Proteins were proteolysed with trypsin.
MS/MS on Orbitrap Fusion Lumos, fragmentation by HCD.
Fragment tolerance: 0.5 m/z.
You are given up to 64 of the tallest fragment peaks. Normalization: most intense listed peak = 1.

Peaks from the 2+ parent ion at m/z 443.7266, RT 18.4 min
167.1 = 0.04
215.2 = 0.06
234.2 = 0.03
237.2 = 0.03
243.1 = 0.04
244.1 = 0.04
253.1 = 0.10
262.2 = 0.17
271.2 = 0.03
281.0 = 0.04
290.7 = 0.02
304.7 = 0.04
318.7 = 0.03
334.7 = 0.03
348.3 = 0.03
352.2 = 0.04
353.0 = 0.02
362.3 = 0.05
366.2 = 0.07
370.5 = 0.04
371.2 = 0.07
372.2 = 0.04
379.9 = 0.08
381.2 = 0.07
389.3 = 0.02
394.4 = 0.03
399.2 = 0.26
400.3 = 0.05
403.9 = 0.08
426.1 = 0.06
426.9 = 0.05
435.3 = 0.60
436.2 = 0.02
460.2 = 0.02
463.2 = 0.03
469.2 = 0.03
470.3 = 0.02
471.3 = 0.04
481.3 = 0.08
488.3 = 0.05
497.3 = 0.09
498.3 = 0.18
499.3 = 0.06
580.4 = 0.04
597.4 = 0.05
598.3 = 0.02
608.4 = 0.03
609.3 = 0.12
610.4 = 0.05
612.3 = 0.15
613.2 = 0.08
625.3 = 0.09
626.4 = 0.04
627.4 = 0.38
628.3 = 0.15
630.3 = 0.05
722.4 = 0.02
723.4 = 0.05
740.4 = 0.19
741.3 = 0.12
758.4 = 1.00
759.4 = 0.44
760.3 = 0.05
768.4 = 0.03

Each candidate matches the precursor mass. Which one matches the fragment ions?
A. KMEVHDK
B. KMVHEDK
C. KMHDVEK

It is A, KMEVHDK.

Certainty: 99%
Peak annotations:
243.1 → b2-17
244.1 → y2-18
262.2 → y2
371.2 → b3-18
379.9 → y6^2
381.2 → y3-18
389.3 → b3
399.2 → y3
400.3 → y3 iso1
471.3 → b4-17
481.3 → y4-17
488.3 → b4
498.3 → y4
499.3 → y4 iso1
597.4 → a5
608.4 → b5-17
609.3 → y5-18
625.3 → b5
626.4 → b5 iso1
627.4 → y5
628.3 → y5 iso1
722.4 → b6-18
723.4 → b6-17
740.4 → b6
758.4 → y6
759.4 → y6 iso1